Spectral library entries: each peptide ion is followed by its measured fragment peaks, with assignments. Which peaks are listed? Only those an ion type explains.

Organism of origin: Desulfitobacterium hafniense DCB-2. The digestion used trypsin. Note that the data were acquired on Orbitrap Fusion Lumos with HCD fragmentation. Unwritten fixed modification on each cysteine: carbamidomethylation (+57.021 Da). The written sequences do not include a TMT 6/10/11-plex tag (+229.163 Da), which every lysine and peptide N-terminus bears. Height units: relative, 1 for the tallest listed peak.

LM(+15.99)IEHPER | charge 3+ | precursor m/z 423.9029
m/z=102.056 h=0.09 ion=E immonium | m/z=110.072 h=0.66 ion=H immonium | m/z=158.094 h=0.04 ion=y1-NH3 | m/z=175.121 h=0.47 ion=y1 | m/z=199.110 h=0.07 ion=PE-CO internal
m/z=201.113 h=0.06 ion=y3++ | m/z=227.105 h=0.09 ion=PE internal | m/z=230.173 h=0.16 ion=intact tag | m/z=235.121 h=0.04 ion=HP internal | m/z=249.101 h=0.05 ion=EH-H2O internal
m/z=267.111 h=0.04 ion=EH internal | m/z=269.643 h=0.09 ion=y4++ | m/z=286.154 h=0.02 ion=y2-H2O | m/z=287.138 h=0.05 ion=y2-NH3 | m/z=304.165 h=0.10 ion=y2
m/z=315.263 h=0.13 ion=a1 | m/z=325.160 h=0.02 ion=y5-H2O++ | m/z=343.258 h=0.43 ion=b1 | m/z=383.208 h=0.05 ion=y3-H2O | m/z=384.192 h=0.16 ion=y3-NH3
m/z=401.218 h=1.00 ion=y3 | m/z=402.570 h=0.03 ion=precursor-CH4SO+++ | m/z=426.296 h=0.42 ion=b2-CH4SO | m/z=490.295 h=0.33 ion=b2 | m/z=520.268 h=0.02 ion=y4-H2O
m/z=521.252 h=0.02 ion=y4-NH3 | m/z=538.279 h=0.25 ion=y4 | m/z=539.381 h=0.22 ion=b3-CH4SO | m/z=575.385 h=0.08 ion=a3 | m/z=603.380 h=0.08 ion=b3
m/z=649.311 h=0.05 ion=y5-H2O | m/z=667.322 h=0.10 ion=y5 | m/z=668.425 h=0.32 ion=b4-CH4SO | m/z=704.428 h=0.03 ion=a4 | m/z=732.423 h=0.07 ion=b4
m/z=780.407 h=0.03 ion=y6 | m/z=863.444 h=0.04 ion=y7-CH4SO
Confidence in the match: 99%

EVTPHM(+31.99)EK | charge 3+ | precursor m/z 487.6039
m/z=102.056 h=0.02 ion=E immonium | m/z=110.072 h=0.26 ion=H immonium | m/z=207.126 h=0.10 ion=PH-CO internal | m/z=230.172 h=0.35 ion=intact tag | m/z=235.121 h=0.13 ion=PH internal
m/z=301.099 h=0.04 ion=HM(+31.99) internal | m/z=331.221 h=0.12 ion=a1 | m/z=359.216 h=0.36 ion=b1 | m/z=376.279 h=0.30 ion=y1 | m/z=397.227 h=0.09 ion=b5++
m/z=398.153 h=0.03 ion=PHM(+31.99) internal | m/z=403.211 h=0.25 ion=y4++ | m/z=430.290 h=0.13 ion=a2 | m/z=451.737 h=0.08 ion=y5++ | m/z=458.285 h=0.56 ion=b2
m/z=478.743 h=0.05 ion=b6++ | m/z=505.323 h=0.33 ion=y2 | m/z=531.338 h=0.10 ion=a3 | m/z=541.323 h=0.28 ion=b3-H2O | m/z=559.333 h=1.00 ion=b3
m/z=638.376 h=0.04 ion=b4-H2O | m/z=650.342 h=0.03 ion=y3-H2O | m/z=656.386 h=0.02 ion=b4 | m/z=668.354 h=0.75 ion=y3 | m/z=765.451 h=0.02 ion=a5
m/z=793.448 h=0.02 ion=b5 | m/z=805.413 h=0.25 ion=y4 | m/z=902.466 h=0.12 ion=y5
Confidence in the match: 90%